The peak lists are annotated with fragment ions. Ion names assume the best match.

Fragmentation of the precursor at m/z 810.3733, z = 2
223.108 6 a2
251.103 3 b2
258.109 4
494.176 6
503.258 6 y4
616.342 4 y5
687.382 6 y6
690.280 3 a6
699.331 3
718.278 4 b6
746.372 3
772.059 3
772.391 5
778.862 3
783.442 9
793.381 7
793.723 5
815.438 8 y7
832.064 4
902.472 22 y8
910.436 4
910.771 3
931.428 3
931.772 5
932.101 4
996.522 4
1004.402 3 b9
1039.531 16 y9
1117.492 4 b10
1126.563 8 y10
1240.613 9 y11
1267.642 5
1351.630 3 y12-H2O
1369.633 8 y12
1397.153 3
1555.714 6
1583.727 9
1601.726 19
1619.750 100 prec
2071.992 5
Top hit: SYENSHSQAINVDR
Conf.: confident, 99%
Other contenders: none
Chemical formula: C66H102N22O26
Calculated mass: 1618.7336 Da
Precursor mass error: -0.9 ppm
Bond coverage: 9 of 13
From protein: Amelogenin, Y isoform (AMELY, Q99218)
Position in protein: 32-45
Order taken from the database: S1-Y2, N11-R14

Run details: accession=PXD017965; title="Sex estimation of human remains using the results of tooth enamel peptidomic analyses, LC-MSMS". Taxonomy: Homo sapiens. Sample details: material: tooth enamel (archaeological remains). Proteolytic digestion was not part of the sample preparation. Mass spectrometer used: Q Exactive.